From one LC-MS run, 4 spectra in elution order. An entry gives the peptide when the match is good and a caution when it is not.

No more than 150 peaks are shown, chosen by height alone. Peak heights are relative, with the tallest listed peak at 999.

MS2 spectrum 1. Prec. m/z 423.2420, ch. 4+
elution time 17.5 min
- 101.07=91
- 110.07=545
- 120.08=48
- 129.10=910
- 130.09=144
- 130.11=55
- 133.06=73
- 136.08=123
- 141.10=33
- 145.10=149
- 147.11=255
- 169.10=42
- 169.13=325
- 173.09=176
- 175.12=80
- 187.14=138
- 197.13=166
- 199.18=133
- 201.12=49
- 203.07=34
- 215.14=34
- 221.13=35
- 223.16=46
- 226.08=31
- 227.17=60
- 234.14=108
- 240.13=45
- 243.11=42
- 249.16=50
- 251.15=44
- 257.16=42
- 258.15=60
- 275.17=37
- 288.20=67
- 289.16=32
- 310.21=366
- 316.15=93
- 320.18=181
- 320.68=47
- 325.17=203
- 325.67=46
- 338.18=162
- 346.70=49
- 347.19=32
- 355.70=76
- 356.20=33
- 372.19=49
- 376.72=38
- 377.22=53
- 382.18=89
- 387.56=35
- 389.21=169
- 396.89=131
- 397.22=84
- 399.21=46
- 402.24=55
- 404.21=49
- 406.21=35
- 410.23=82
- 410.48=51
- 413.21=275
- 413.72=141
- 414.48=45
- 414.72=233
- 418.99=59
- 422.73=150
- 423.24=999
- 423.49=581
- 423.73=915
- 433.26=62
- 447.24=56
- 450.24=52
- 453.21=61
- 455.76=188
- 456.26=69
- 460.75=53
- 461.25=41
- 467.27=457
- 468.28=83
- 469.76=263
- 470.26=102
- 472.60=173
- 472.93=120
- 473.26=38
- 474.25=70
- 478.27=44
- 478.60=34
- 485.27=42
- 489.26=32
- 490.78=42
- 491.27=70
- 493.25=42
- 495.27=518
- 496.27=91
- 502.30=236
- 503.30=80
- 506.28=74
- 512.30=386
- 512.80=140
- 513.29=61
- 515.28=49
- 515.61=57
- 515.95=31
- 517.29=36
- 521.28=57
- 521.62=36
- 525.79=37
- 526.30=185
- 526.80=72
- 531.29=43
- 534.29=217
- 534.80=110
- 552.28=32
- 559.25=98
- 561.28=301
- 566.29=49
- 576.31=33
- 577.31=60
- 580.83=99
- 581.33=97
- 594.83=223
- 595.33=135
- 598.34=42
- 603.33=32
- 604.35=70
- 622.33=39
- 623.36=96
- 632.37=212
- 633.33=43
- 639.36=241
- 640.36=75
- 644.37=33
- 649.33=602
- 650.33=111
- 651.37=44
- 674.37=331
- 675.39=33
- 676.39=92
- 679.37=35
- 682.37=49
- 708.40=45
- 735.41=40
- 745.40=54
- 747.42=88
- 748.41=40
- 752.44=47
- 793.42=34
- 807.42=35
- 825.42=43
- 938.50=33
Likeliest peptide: RAN[Ammonia-loss]GLKSDLIHINQK 70%
Annotation:
ion	m/z
Imm-Q	101.07
Imm-H	110.07
y1-H2O	129.10
y1-NH3	130.09
y1-H2O 13C	130.11
y1	147.11
internal-AN[Ammonia-loss]G	226.08
y2-H2O	257.16
y2-NH3	258.15
y2	275.17
internal-SDL	316.15
y5++	320.18
y5++ 13C	320.68
b7-H2O++	346.70
b7-NH3++	347.19
b7++	355.70
y3-NH3	372.19
y6++	376.72
y3	389.21
b11+++	396.89
b11+++ 13C	397.22
b8-H2O++	404.21
b8++	413.21
b8++ 13C	413.72
precursor-NH3++++	418.99
precursor++++	423.24
precursor++++ 13C	423.49
y7++	433.26
b9-H2O++	460.75
b9-H2O++ 13C	461.25
a5	467.27
a5 13C	468.28
b9++	469.76
b9++ 13C	470.26
b13+++	472.60
b13+++ 13C	472.93
b13+++ 13C2	473.26
y4-NH3	485.27
y8++	490.78
internal-HINQ	493.25
b5	495.27
b5 13C	496.27
y4	502.30
y4 13C	503.30
b14+++	515.28
b14+++ 13C	515.61
b14+++ 13C2	515.95
b10-H2O++	517.29
y9-NH3++	525.79
b10++	526.30
b10++ 13C	526.80
y9++	534.29
y9++ 13C	534.80
b11++	594.83
b11++ 13C	595.33
y10++	598.34
y5-NH3	622.33
b6	623.36
y5	639.36
y5 13C	640.36
b12++	651.37
b13++	708.40
y6-NH3	735.41
y6	752.44
b8-H2O	807.42
b8	825.42
b9	938.50

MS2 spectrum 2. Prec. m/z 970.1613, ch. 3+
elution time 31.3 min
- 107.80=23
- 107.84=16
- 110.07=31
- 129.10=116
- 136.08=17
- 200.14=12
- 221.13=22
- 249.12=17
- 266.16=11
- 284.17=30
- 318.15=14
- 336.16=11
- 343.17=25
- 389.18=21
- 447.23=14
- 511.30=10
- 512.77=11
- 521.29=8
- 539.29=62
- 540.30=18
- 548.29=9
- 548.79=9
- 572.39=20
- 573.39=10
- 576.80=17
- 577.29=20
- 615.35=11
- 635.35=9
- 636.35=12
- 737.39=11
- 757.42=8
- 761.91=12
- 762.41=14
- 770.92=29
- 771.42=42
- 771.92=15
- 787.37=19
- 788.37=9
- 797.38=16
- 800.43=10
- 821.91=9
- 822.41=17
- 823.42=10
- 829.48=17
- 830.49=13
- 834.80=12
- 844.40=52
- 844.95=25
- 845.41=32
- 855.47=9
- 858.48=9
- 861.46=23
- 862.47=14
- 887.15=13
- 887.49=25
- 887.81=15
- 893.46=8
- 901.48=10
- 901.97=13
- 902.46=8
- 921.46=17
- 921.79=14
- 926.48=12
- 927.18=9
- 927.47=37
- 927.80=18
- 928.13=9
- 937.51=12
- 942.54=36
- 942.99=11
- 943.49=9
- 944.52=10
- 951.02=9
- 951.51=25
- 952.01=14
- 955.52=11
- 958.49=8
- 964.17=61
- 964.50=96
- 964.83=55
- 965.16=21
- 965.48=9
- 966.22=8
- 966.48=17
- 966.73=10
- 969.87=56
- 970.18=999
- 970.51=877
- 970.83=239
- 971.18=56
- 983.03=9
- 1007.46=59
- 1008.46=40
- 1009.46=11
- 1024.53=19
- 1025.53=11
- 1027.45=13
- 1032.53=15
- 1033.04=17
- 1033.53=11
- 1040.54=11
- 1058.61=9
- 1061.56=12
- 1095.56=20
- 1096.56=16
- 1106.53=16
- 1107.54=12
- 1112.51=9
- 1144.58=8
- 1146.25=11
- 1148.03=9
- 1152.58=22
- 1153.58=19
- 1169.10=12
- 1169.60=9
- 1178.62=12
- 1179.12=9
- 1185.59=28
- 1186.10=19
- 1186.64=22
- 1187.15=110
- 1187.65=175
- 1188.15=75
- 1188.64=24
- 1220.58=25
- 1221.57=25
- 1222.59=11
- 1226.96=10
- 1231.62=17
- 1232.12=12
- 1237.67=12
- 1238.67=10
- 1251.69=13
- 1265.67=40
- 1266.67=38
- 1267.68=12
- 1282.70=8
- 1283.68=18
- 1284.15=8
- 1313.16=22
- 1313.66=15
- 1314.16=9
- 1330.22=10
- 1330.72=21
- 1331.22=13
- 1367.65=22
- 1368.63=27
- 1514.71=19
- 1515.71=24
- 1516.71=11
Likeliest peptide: EGRPVPPQYAGLKFFNVYGPNEYHK via the M+1 peak 60%; or EGRPVPPQYAGLKFFN[Deamidated]VYGPNEYHK 20%
Either deamidation, or the instrument picked a heavier isotope.
Annotation for the leading candidate:
ion	m/z
Imm-H	110.07
y1-H2O	129.10
Imm-Y	136.08
y2-H2O	266.16
y2	284.17
internal-YGP	318.15
b3	343.17
internal-PQY	389.18
y3	447.23
a5	511.30
b9++	512.77
b5-H2O	521.29
b5	539.29
b5 13C	540.30
b10++	548.29
b10++ 13C	548.79
b11++	576.80
b11++ 13C	577.29
b6	636.35
b14-H2O++	761.91
b14-NH3++	762.41
b14++	770.92
b14++ 13C	771.42
b14++ 13C2	771.92
y6	787.37
y6 13C	788.37
y13++	821.91
y13++ 13C	822.41
y7	844.40
y7 13C	845.41
b8	861.46
b8 13C	862.47
b16++	901.48
b16++ 13C	901.97
b17++	951.02
y8	1007.46
y8 13C	1008.46
y8 13C2	1009.46
b9	1024.53
b9 13C	1025.53
b18++	1032.53
b10	1095.56
b10 13C	1096.56
y9	1106.53
y9 13C	1107.54
b11	1152.58
b11 13C	1153.58
y10	1220.58
y10 13C	1221.57
y10 13C2	1222.59
a12	1237.67
a12 13C	1238.67
b12	1265.67
b12 13C	1266.67
b12 13C2	1267.68
y11	1367.65
y12	1514.71
y12 13C	1515.71
y12 13C2	1516.71

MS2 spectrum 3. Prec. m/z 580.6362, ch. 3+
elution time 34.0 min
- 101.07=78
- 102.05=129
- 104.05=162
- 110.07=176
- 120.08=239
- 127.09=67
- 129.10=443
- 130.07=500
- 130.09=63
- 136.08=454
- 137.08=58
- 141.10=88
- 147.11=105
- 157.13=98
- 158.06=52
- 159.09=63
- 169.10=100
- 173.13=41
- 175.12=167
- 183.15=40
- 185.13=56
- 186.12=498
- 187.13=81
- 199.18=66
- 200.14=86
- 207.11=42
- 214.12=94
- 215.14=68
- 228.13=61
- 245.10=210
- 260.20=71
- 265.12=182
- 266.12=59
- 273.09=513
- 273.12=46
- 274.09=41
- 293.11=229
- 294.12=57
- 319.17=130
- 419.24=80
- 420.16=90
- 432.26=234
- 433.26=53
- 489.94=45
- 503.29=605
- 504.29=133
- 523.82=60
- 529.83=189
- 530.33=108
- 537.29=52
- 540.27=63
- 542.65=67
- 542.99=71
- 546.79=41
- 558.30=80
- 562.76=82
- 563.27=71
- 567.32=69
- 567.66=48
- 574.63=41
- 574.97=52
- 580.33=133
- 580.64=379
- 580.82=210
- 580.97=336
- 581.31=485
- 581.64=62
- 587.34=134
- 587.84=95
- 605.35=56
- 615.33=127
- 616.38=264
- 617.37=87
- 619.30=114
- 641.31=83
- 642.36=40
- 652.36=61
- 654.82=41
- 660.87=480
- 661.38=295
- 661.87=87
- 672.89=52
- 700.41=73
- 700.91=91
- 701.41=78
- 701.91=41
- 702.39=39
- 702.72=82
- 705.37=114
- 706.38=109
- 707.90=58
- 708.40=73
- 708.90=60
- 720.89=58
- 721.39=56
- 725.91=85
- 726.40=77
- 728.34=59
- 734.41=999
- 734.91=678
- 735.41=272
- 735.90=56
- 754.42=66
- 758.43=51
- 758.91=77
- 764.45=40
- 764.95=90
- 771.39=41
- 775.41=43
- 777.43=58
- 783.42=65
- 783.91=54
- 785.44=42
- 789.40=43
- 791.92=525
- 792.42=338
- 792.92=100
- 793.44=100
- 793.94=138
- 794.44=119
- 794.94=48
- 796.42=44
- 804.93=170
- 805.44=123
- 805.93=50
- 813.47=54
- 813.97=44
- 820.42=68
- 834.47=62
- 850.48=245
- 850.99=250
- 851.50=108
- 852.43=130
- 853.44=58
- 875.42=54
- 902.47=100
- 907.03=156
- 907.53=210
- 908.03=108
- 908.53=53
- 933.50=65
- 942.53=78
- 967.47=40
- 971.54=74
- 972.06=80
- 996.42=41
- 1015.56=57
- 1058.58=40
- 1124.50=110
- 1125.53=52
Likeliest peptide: [Delta:H(2)C(2)]-MDFFDRTGKIAIGSR 85%
Organism: Akkermansia muciniphila
Annotation:
ion	m/z
Imm-M	104.05
Imm-F	120.08
a1	130.07
internal-IA-CO	157.13
b1	158.06
y1	175.12
internal-IA	185.13
internal-GK	186.12
internal-GK 13C	187.13
a2	245.10
b2	273.09
b2 13C	274.09
y3	319.17
b3	420.16
y4	432.26
y4 13C	433.26
y13+++	489.94
y5	503.29
y5 13C	504.29
y10++	529.83
y10++ 13C	530.33
b9++	562.76
precursor-H2O+++	574.63
precursor-NH3+++	574.97
precursor+++	580.64
precursor+++ 13C	580.97
y11++	587.34
y11++ 13C	587.84
y6	616.38
b10++	619.30
y12-NH3++	652.36
b11++	654.82
y12++	660.87
y12++ 13C	661.38
y13++	734.41
y13++ 13C	734.91
y13++ 13C2	735.41
y14++	791.92
y14++ 13C	792.42
y14++ 13C2	792.92
b8	996.42

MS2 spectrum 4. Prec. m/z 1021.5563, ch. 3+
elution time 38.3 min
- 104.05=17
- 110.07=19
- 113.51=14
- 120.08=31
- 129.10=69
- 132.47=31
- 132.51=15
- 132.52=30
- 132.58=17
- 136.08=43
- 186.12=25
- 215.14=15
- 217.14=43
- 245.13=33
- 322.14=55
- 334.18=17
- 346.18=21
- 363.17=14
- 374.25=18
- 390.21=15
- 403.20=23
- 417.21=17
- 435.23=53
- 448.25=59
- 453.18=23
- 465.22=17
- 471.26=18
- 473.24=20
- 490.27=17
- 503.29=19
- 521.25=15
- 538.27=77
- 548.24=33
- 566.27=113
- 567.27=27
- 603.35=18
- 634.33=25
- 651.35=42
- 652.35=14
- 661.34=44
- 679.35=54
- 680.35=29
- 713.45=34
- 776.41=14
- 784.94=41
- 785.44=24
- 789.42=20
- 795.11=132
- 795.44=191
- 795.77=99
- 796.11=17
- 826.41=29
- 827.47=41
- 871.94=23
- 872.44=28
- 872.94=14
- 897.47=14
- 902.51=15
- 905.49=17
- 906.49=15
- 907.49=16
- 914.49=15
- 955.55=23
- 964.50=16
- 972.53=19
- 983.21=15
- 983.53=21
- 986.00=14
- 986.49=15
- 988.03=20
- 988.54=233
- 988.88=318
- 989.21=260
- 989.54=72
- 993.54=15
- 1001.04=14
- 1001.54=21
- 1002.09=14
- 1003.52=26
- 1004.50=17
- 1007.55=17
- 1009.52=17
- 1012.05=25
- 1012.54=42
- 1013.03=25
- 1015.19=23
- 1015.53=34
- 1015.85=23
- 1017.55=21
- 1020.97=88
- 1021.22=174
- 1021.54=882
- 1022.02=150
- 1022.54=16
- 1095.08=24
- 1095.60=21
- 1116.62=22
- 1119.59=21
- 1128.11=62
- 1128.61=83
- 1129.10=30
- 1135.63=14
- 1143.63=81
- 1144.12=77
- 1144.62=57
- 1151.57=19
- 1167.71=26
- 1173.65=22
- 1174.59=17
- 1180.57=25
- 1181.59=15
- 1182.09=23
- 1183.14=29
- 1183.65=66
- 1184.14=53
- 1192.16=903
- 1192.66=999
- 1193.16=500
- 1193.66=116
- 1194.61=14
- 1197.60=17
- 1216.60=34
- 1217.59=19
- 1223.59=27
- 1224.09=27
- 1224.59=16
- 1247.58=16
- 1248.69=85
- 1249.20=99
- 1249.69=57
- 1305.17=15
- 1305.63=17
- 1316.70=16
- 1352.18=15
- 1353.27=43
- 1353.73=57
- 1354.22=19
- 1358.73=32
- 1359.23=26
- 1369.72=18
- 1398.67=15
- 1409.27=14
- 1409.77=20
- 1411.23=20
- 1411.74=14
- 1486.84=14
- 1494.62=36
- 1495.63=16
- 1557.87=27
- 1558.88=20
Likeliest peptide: MLTGYLPPTSGTATIAGFDIVKNPLEARK via the M+1 peak 90%
Organism: Akkermansia muciniphila
Annotation:
ion	m/z
Imm-M	104.05
Imm-F	120.08
y1-H2O	129.10
Imm-Y	136.08
internal-LT	215.14
a2	217.14
b2	245.13
internal-TGY	322.14
internal-GYL	334.18
b3	346.18
y3	374.25
b4	403.20
internal-YLPP	471.26
y4	503.29
a5	538.27
b5	566.27
b5 13C	567.27
a6	651.35
b6-H2O	661.34
b6	679.35
b6 13C	680.35
b7	776.41
y7	827.47
y8	955.55
precursor-NH3+++	1015.53
precursor+++	1021.22
y21++	1095.08
y22++	1143.63
y22++ 13C	1144.12
y22++ 13C2	1144.62
y10	1167.71
y23-H2O++	1183.14
y23-NH3++	1183.65
y23-NH3++ 13C	1184.14
y23++	1192.16
y23++ 13C	1192.66
y23++ 13C2	1193.16
y23++ 13C3	1193.66
y24++	1248.69
y24++ 13C	1249.20
y24++ 13C2	1249.69
y26++	1358.73
y26++ 13C	1359.23
y27++	1409.27
y27++ 13C	1409.77
y13	1486.84
y14	1557.87
y14 13C	1558.88

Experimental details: This one is from Akkermansia muciniphila ATCC BAA-835. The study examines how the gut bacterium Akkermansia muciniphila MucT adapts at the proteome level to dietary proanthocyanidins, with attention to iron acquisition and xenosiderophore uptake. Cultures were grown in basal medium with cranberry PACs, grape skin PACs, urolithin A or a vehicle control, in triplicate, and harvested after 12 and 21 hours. Recorded for this sample: strain: MucT (ATCC BAA-835); material: cells; medium: basal medium; treatment: vehicle control; time: 12 h. enzyme=trypsin. Setup: Orbitrap Exploris 480, HCD.